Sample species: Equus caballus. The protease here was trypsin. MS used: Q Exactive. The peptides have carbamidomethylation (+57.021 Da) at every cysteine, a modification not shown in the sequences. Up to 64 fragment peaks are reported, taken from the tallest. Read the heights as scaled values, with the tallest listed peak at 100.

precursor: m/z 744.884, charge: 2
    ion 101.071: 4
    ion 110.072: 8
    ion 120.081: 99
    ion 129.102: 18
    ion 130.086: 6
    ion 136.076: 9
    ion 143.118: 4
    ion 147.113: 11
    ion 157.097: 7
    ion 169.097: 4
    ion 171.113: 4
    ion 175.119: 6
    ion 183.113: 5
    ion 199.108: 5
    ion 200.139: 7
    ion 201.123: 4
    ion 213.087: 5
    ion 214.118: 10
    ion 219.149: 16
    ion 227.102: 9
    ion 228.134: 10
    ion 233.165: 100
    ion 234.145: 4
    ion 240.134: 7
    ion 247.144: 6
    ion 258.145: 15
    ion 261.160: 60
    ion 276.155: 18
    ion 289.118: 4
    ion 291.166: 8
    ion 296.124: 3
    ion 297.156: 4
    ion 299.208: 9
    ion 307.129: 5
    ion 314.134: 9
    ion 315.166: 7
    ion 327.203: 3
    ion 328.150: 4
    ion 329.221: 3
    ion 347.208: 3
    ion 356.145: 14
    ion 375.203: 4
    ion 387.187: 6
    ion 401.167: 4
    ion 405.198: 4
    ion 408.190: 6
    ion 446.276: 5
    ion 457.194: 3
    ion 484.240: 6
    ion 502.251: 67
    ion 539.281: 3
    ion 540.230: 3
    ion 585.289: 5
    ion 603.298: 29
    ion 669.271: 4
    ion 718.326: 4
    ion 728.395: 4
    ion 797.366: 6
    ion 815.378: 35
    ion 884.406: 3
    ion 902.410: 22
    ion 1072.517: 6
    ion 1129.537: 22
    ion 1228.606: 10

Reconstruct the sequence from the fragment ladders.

From precursor m/z 744.884 and charge 2+, the neutral mass comes to 1487.753 Da.

y ladder as read from the C-terminus, with water plus a proton (19.018) as the base:
y1 147.113: +128.095 = K
y2 276.155: +129.042 = E
y3 405.198: +129.043 = E
y4 502.251: +97.053 = P
y5 603.298: +101.047 = T
y6 718.326: +115.028 = D
y7 815.378: +97.052 = P
y8 902.410: +87.032 = S
y10 1072.517: +170.107 = perhaps A + V, or G + L/I (order unknown)
y11 1129.537: +57.020 = G
y12 1228.606: +99.069 = V
End of the y ladder to MH+: 260.15 = perhaps F + L/I (order unknown)

From these steps alone: (260.15 Da)VG(170.107 Da)SPDTPEEK.

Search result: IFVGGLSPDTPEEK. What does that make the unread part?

- IF: calculated 260.152, observed 260.15
- GL: calculated 170.106, observed 170.107
Total: 1487.751 Da calculated, 1487.753 Da from the precursor.

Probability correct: 99%
Annotation:
- 147.113: y1
- 276.155: y2
- 405.198: y3
- 502.251: y4
- 603.298: y5
- 718.326: y6
- 815.378: y7
- 408.190: y7^2
- 902.410: y8
- 1072.517: y10
- 1129.537: y11
- 1228.606: y12
- 261.160: b2
- 129.102: y1-H2O
- 130.086: y1-NH3
- 258.145: y2-H2O
- 387.187: y3-H2O
- 484.240: y4-H2O
- 585.289: y5-H2O
- 797.366: y7-H2O
- 884.406: y8-H2O
- 233.165: a2
- 143.118: GL-CO internal
- 157.097: VG internal
- 171.113: GL internal
- 183.113: LS-H2O internal
- 199.108: TP internal
- 201.123: LS internal
- 213.087: PD internal
- 214.118: VGG internal
- 219.149: FV-CO internal
- 227.102: PE internal
- 228.134: GGL internal
- 247.144: FV internal
- 296.124: PDT-H2O internal
- 314.134: PDT internal
- 315.166: GGLS internal
- 327.203: VGGL internal
- 328.150: TPE internal
- 356.145: PEE internal
- 401.167: SPDT internal
- 457.194: TPEE internal
- 540.230: PDTPE internal
- 669.271: PDTPEE internal
- 120.081: imm F